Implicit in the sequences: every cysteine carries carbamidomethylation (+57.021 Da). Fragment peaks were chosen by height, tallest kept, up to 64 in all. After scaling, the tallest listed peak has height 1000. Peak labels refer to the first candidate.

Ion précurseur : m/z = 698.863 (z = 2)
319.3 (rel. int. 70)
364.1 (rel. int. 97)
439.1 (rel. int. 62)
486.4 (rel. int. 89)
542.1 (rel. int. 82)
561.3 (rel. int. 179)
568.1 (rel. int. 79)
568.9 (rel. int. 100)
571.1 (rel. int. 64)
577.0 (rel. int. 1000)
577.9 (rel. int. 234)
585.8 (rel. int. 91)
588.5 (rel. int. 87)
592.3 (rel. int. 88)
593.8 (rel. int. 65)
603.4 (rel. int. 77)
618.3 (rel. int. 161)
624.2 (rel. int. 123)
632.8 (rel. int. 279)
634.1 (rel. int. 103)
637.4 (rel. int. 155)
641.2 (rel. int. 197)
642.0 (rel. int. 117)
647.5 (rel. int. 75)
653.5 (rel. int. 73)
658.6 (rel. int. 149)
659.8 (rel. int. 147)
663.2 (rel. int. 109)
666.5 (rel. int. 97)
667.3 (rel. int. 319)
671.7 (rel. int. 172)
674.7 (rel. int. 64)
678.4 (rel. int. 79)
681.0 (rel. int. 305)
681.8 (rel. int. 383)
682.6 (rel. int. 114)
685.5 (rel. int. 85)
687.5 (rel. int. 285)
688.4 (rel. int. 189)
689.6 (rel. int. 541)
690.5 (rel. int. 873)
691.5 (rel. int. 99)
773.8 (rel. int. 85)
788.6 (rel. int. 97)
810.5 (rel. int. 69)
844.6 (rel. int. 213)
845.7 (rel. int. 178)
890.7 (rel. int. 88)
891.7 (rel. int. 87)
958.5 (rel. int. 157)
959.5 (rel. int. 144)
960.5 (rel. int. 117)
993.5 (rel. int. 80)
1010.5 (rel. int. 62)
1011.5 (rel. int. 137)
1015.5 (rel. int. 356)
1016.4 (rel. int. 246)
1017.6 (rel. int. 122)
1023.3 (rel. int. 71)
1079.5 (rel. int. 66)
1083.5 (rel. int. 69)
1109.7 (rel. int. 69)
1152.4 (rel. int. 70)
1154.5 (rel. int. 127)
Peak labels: y11^2 at 577.0 | prec-18^2 at 689.6 | y10 at 1015.5 | y10+i at 1016.4 | y8 at 844.6 | y9 at 958.5 | b3-18 at 364.1 | y4 at 486.4 | b6-18 at 592.3 | b10-17 at 993.5 | b8 at 810.5 | b11 at 1109.7 | b4 at 439.1 | b10 at 1010.5
Potential peptides: {"DEHGNGVTTVVLR": "very strong, 99%"}
Molecular formula: C58H97N19O21
Calculated mass: 1395.7106 Da
Backbone bonds with an ion: 8 of 12
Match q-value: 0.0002
Measured neutral mass: 1395.711 Da

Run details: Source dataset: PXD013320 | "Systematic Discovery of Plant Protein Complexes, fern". Taxonomy: Ceratopteris richardii. Experimental condition: run type: fraction series; material: frond extract; extract: native extract, size exclusion chromatography. The protease here was trypsin. The peptides were measured on Orbitrap Fusion. Fragment masses are of low resolution, good to about 0.5 m/z.